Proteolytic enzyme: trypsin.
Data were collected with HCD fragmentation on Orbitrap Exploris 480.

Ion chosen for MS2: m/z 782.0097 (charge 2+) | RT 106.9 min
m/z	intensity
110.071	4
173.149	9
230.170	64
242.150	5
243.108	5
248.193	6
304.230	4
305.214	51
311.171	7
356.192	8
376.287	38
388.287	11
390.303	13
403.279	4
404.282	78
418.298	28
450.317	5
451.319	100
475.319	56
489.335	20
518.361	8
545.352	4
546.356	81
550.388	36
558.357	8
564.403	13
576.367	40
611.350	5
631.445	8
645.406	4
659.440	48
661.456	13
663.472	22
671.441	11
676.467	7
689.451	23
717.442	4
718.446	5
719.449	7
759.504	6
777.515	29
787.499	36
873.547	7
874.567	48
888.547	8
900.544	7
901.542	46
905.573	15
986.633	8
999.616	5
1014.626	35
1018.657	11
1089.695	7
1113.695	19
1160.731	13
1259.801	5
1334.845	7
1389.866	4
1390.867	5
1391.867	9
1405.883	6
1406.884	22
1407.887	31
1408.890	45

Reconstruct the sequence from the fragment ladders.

The neutral mass is 1562.005 Da for the 2+ precursor at m/z 782.0097.

y-ion series, C-terminus onward, starting at 19.018 (water plus a proton):
y1 451.319: +432.301 = K(+304.21)
y2 564.403: +113.084 = L/I
y3 663.472: +99.069 = V
y ion 777.515: +114.043 = a mass that would fit N, or G + G
y ion 874.567: +97.052 = P
Between the last y ion and the whole peptide (MH+): 688.45 = residues left unassigned

b ions read from the N-terminal end; the starting point is a proton (1.007):
b1 418.298: +417.291 = L/I with the terminal +304.21
b2 489.335: +71.037 = A
b3 576.367: +87.032 = S
b4 689.451: +113.084 = L/I
b ion 900.544: +211.093 = possibly N + P (order not shown)
b ion 999.616: +99.072 = V
From the last b ion to the whole peptide (MH+, less water): 545.39 = possibly K(+304.21) + L/I (order not shown)

These steps get as far as [+304.2071]-LASLP[114.043 Da]VLK[+304.2071], leaving the gaps open. I and L are not distinguished.

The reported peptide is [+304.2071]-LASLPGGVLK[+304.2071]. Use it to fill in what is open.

GG accounts for the 114.043 gap (calc. 114.043).
Calculated mass 1562.005 Da; observed 1562.005 Da.

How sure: almost certain
Assigned peaks: 451.319 -> y1 +K[+304.2071], 564.403 -> y2 +L, 663.472 -> y3 +V, 777.515 -> y5 +GG, 874.567 -> y6 +P, 418.298 -> b1 +[+304.2071]-L, 489.335 -> b2 +A, 576.367 -> b3 +S, 689.451 -> b4 +L, 900.544 -> b7 +PGG, 999.616 -> b8 +V, 558.357 -> b3-H2O, 671.441 -> b4-H2O, 390.303 -> a1, 661.456 -> a4, 311.171 -> int PGGV, 305.214 -> intact tag